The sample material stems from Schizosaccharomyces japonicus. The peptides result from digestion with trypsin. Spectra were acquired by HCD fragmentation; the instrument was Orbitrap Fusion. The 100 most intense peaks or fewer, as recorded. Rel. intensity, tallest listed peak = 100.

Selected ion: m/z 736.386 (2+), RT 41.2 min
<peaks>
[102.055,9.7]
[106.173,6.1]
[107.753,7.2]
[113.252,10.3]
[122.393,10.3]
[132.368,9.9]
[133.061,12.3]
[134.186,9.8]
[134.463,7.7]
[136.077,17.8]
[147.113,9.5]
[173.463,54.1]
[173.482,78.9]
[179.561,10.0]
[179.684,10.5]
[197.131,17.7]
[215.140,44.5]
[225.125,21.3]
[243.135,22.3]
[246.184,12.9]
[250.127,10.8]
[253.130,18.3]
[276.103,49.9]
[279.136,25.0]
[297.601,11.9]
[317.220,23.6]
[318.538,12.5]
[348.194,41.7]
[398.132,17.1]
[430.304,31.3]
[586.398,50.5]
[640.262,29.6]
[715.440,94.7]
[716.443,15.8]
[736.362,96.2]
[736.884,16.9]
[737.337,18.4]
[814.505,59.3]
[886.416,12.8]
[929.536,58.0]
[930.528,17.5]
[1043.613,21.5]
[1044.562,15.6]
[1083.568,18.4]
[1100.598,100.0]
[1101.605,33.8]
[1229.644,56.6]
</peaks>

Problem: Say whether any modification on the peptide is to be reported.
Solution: No reportable modification.

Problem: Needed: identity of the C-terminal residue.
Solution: Lysine, i.e. K.

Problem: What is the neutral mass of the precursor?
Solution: Applying (m/z − 1.00728) × 2 yields 1470.757 Da.

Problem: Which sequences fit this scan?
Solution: ELEGNDVEGVLAVK - confident, 99%

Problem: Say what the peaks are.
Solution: 1100.598 [y11], 715.440 [y7], 814.505 [y8], 929.536 [y9], 1229.644 [y12], 586.398 [y6], 215.140 [a2], 1101.605 [y11 isotope], 430.304 [y4], 640.262 [b6-H2O], 317.220 [y3], 243.135 [b2], 225.125 [b2-H2O], 1083.568 [y11-NH3], 716.443 [y7 isotope], 246.184 [y2], 102.055 [a1], 147.113 [y1]

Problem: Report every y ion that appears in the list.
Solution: y1, y2, y3, y4, y6, y7, y8, y9, y11 and y12.